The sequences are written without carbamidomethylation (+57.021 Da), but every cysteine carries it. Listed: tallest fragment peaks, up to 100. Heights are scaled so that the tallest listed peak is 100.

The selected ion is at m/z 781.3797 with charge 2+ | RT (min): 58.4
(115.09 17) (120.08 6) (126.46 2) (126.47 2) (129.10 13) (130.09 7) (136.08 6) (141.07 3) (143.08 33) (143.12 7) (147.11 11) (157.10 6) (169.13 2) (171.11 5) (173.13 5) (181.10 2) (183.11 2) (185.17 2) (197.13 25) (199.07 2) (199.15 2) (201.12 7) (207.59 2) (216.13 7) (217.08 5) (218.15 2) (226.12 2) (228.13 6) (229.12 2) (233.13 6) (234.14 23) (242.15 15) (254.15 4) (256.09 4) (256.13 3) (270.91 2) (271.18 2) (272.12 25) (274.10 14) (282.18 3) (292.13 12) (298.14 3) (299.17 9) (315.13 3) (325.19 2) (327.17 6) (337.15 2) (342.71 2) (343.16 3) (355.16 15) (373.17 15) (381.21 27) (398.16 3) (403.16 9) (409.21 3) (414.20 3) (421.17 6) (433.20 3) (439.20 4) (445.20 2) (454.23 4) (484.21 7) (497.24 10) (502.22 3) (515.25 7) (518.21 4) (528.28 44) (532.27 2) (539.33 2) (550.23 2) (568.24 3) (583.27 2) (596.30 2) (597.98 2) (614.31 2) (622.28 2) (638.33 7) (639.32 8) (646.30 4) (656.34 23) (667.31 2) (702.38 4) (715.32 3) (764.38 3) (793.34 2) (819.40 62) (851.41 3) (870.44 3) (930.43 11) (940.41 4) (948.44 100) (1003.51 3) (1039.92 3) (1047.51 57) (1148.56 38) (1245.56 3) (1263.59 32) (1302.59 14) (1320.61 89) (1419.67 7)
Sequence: AAVGDTVEYQFFSK
Match confidence: 99%
Modified residues: none
Molecular formula: C72H104N16O23
Monoisotopic mass: 1560.7460 Da
Matched intensity: 83%
Backbone bonds with an ion: 12 of 13
Source protein: Uncharacterized protein (SMACR_01104, A0A8S8ZP44)
Location: 42-55
Protein's organism: Sordaria macrospora
Observed mass: 1560.745 Da
Order not shown by the fragments: none
Annotation:
y1: 147.11
y2: 234.14
y3: 381.21
y4: 528.28
y5: 656.34
y6: 819.40
y7: 948.44
y8: 1047.51
y9: 1148.56
y10: 1263.59
y11: 1320.61
y12: 1419.67
b2: 143.08
b3: 242.15
b4: 299.17
b5: 414.20
b6: 515.25
b7: 614.31
y1-H2O: 129.10
y1-NH3: 130.09
y2-H2O: 216.13
y5-H2O: 638.33
y5-NH3: 639.32
y7-H2O: 930.43
y11-H2O: 1302.59
b6-H2O: 497.24
b7-H2O: 596.30
a2: 115.09
a4: 271.18
int AV-CO: 143.12
int VG: 157.10
int AV: 171.11
int TV-CO: 173.13
int TV-H2O: 183.11
int DT-H2O: 199.07
int TV: 201.12
int DT: 217.08
int AVG: 228.13
int VE: 229.12
int GDT-H2O: 256.09
int VGD: 272.12
int GDT: 274.10
int YQ: 292.13
int AVGD: 343.16
int VGDT: 373.17
int EYQ-H2O: 403.16
int EYQ: 421.17
int YQF: 439.20
int DTVE: 445.20
int EYQF: 568.24
imm F: 120.08
imm Y: 136.08

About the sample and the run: Sample: Sordaria macrospora. Experimental condition: strain: R19027 (wild type); genotype: wild type; genome: PRJNA391581; material: mycelium; time: 7 days; medium: BMM liquid medium; method: trypsin digestion, pH 8. Digestion was done with trypsin.